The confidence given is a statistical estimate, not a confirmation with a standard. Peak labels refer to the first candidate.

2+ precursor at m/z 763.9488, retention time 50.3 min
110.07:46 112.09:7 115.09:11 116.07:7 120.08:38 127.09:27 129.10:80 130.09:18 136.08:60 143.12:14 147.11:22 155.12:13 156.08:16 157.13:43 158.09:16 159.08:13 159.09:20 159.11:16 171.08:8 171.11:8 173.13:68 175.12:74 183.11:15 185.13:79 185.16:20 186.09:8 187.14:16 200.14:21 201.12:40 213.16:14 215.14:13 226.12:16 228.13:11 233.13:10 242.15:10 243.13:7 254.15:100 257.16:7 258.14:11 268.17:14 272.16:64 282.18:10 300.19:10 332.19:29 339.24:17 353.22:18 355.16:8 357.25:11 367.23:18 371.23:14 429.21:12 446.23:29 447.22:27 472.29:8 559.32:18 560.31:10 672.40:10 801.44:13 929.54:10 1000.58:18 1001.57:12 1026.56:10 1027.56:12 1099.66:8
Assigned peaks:
* 147.11 = y1 +K
* 332.19 = y3 +GQ
* 446.23 = y4 +N
* 559.32 = y5 +L
* 672.40 = y6 +L
* 801.44 = y7 +E
* 185.13 = b2 +LA
* 272.16 = b3 +S
* 129.10 = y1-H2O
* 130.09 = y1-NH3
* 257.16 = y2-H2O
* 258.14 = y2-NH3
* 429.21 = y4-NH3
* 1026.56 = y9-NH3
* 254.15 = b3-H2O
* 367.23 = b4-H2O
* 157.13 = a2
* 282.18 = internal SIV-H2O
* 300.19 = internal SIV
* 371.23 = internal ASIV
* 1027.56 = y9-NH3 isotope
Best match: LASIVAK(+43.01)ELLNGQK
Match confidence: likely

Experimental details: The digest was prepared with trypsin. Frag. method: HCD.